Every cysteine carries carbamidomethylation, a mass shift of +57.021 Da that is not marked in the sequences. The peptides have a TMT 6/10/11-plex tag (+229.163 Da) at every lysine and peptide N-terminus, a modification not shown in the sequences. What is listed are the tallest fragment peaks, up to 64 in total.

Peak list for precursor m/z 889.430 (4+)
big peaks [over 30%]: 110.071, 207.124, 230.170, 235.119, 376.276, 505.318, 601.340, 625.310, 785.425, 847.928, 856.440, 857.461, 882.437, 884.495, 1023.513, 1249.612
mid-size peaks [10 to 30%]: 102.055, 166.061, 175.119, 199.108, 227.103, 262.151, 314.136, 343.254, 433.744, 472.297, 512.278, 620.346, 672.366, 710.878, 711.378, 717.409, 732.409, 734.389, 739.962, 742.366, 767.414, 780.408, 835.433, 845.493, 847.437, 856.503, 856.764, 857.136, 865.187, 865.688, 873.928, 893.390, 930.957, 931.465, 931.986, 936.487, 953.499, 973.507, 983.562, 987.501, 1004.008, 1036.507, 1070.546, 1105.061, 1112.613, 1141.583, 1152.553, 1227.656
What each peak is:
102.055  imm E
110.071  imm H
199.108  internal EP-CO
207.124  internal PH-CO
227.103  internal EP
230.170  whole tag
235.119  internal PH
314.136  internal EPS
343.254  b1
376.276  y1
472.297  b2
505.318  y2
601.340  b3
620.346  y3
625.310  y9++
734.389  y4
742.366  y11++
767.414  b5-H2O
785.425  b5
835.433  y5
847.437  y13++
847.928  b13++
856.503  a6
882.437  b14-H3PO4++
884.495  b6
930.957  b15-H3PO4++
931.465  b15-H3PO4++ isotope
936.487  y6
983.562  b7
987.501  b16-H3PO4++
1023.513  y7
1112.613  b8
1152.553  y8
1249.612  y9
Candidate sequences:
1. IEEPSVVETTHQDS[+79.9663]PLPHPESTTNDEK, 0.98
Chemical formula: C143[13C]8H239N36[15N]2O58P
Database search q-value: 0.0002
Protein match: Cyclic AMP-dependent transcription factor ATF-2 (Atf2, Q00969)
Location: 105-131
Species: Rattus norvegicus

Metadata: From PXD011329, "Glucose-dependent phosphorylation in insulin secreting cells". Sample from Rattus norvegicus. Conditions of this sample: strain: INS-1E; material: cell lysate; medium: Krebs-Ringer bicarbonate HEPES buffer; extract: TiO2 phosphopeptide-enriched; multiplexed conditions: high glucose 16.7 mM and low glucose 2.5 mM at 5, 30 and 60 min. The peptides result from digestion with trypsin. Instrument used: LTQ Orbitrap Elite.